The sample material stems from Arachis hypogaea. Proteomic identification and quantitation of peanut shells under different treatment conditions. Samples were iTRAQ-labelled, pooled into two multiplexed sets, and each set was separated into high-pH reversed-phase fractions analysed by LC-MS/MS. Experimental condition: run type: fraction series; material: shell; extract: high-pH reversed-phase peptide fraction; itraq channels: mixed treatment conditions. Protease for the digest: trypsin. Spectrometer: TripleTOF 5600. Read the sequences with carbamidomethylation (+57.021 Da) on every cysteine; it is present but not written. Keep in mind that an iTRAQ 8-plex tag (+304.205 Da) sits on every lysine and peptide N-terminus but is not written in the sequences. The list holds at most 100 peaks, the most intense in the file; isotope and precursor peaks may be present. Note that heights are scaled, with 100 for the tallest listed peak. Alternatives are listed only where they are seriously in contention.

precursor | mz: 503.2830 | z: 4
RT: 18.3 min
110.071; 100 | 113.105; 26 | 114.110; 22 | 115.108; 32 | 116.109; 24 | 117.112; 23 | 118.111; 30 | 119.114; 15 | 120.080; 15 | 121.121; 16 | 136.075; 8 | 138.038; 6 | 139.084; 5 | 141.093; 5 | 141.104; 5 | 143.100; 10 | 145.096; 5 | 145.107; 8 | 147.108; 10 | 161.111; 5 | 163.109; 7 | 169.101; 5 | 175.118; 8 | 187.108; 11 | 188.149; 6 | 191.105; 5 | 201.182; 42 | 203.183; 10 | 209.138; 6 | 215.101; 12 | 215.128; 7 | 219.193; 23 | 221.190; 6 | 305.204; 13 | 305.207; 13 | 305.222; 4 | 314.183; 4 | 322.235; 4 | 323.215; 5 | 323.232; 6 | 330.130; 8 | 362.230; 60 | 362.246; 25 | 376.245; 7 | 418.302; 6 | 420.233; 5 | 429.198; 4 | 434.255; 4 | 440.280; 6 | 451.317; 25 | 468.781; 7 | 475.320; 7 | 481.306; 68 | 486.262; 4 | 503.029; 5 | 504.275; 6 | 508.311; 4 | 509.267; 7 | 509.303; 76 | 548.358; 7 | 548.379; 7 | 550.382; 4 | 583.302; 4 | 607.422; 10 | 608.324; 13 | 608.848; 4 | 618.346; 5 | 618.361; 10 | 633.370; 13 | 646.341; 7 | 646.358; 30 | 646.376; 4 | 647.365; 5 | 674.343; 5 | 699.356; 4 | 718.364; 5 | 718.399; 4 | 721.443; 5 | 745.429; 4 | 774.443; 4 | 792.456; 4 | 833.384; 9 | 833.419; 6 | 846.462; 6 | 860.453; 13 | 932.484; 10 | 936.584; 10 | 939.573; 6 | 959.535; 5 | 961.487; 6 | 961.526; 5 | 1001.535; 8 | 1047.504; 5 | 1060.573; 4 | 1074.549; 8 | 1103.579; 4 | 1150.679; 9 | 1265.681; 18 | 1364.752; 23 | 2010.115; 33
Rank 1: GFHVDVDLTDRK
Match probability: 0.99
Explained intensity: 59%
Bond coverage: 9 of 11
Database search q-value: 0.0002
From protein: threonine--tRNA ligase (Ahy_B05g078269, A0A444Z6Q5)
Protein positions: 642-653
Protein's organism: Arachis hypogaea
Order taken from the database: L8-D10
Fragment annotation:
110.07,Imm-H
113.11,reporter
114.11,reporter
115.11,reporter
116.11,reporter
117.11,reporter
118.11,reporter
119.11,reporter
121.12,reporter
187.11,VD-CO internal
215.10,VD internal
330.13,DVD internal
362.23,b1
429.20,VDVD internal
451.32,y1
481.31,a2
509.30,b2
607.42,y2
618.36,a3
646.36,b3
647.37,b3 iso1
745.43,b4
860.45,b5
936.58,y5
959.54,b6
1074.55,b7
1150.68,y7
1265.68,y8
1364.75,y9
2010.12,prec